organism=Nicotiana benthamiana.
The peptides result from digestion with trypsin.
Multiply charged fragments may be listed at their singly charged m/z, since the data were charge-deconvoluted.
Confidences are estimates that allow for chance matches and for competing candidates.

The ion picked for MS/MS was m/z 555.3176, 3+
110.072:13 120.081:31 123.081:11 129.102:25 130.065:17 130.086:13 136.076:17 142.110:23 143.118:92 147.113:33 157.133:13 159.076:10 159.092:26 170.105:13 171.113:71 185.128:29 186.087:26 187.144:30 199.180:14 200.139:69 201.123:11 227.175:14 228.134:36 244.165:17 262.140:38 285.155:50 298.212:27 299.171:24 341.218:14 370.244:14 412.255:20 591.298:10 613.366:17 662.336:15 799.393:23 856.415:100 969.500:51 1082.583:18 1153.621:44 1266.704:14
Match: VANILALLGHASLEDK - 0.99
Bonds covered: 12 of 15 | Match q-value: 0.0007 | Measured neutral mass: 1662.931 Da | Residues whose order the peaks leave open: V1-A2, S12-E14
Identified fragments: y8 (856.42), a2 (143.12), b2 (171.11), internal NI-CO (200.14), y9 (969.50), b3 (285.16), y11 (1153.62), y2 (262.14), internal NI (228.13), y1 (147.11), internal LA (185.13), internal ILA (298.21), internal AN (186.09), y1-H2O (129.10), internal ANI (299.17), y7 (799.39), internal ANIL (412.26), y10 (1082.58), y6 (662.34), y12 (1266.70), internal IL (227.18), internal NIL (341.22), internal IL-CO (199.18), internal LA-CO (157.13), y1-NH3 (130.09), immonium H (110.07), internal SL (201.12), y5 (591.30), internal AS (159.08)